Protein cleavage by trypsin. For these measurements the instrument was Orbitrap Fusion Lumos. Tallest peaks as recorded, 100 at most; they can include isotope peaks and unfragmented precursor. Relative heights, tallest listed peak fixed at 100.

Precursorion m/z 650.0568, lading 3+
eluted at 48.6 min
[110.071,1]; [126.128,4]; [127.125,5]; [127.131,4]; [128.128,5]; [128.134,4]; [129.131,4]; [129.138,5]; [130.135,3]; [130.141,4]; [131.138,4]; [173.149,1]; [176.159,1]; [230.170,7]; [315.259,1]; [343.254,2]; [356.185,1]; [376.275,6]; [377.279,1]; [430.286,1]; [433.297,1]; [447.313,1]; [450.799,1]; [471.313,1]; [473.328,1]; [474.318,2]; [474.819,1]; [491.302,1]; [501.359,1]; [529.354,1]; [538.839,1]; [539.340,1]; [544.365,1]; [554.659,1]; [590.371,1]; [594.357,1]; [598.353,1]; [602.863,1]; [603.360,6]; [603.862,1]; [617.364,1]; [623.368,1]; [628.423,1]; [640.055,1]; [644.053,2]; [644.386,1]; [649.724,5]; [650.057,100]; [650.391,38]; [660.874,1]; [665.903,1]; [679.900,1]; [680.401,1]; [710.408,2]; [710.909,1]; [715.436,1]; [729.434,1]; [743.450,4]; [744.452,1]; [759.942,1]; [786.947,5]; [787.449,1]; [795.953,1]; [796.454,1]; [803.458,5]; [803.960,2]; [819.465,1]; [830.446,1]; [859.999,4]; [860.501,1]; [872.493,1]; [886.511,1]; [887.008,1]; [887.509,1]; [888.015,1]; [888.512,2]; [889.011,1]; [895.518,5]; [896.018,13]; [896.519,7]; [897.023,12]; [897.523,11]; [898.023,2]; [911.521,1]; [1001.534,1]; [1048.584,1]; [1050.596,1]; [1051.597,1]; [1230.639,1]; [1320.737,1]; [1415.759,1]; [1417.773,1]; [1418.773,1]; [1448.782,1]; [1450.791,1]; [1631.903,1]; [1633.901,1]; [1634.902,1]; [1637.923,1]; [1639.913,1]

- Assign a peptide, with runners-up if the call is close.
  (tmt)-LSVVDQ(deam)EK(tmt)VDK(tmt) (prob. 0.99)

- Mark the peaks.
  [(376.275, "y1 +K(tmt)"), (491.302, "y2 +D"), (590.371, "y3 +V"), (474.318, "y4++ +K(tmt)"), (538.839, "y5++ +E"), (603.360, "y6++ +Q(deam)"), (1320.737, "y7 +D"), (660.874, "y7++"), (710.408, "y8++ +V"), (759.942, "y9++ +V"), (803.458, "y10++ +S"), (343.254, "b1 +(tmt)-L"), (430.286, "b2 +S"), (529.354, "b3 +V"), (628.423, "b4 +V"), (743.450, "b5 +D"), (872.493, "b6 +Q(deam)"), (1001.534, "b7 +E"), (679.900, "b8++ +K(tmt)"), (729.434, "b9++ +V"), (786.947, "b10++ +D"), (594.357, "y6-H2O++"), (315.259, "a1"), (501.359, "a3"), (644.053, "p-H2O+++"), (650.057, "p+++"), (230.170, "tag ion"), (126.128, "tag reporter"), (127.125, "tag reporter"), (127.131, "tag reporter"), (128.128, "tag reporter"), (128.134, "tag reporter"), (129.131, "tag reporter"), (129.138, "tag reporter"), (130.135, "tag reporter"), (130.141, "tag reporter"), (131.138, "tag reporter"), (377.279, "y1 M+1"), (474.819, "y4++ M+1"), (539.340, "y5++ M+1"), (603.862, "y6++ M+1"), (644.386, "p-H2O+++ M+1"), (650.391, "p+++ M+1"), (680.401, "b8++ M+1"), (710.909, "y8++ M+1"), (744.452, "b5 M+1"), (787.449, "b10++ M+1"), (803.960, "y10++ M+1")]

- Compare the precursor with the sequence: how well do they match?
  The theoretical m/z is 650.0572, which gives an error of -0.6 ppm.

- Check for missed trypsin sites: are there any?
  Cleavage was missed after K8, for a total of 1.

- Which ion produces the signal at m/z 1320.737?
  Peak m/z 1320.737 -> y7: the last 7 residues (DQEKVDK), charge 1+.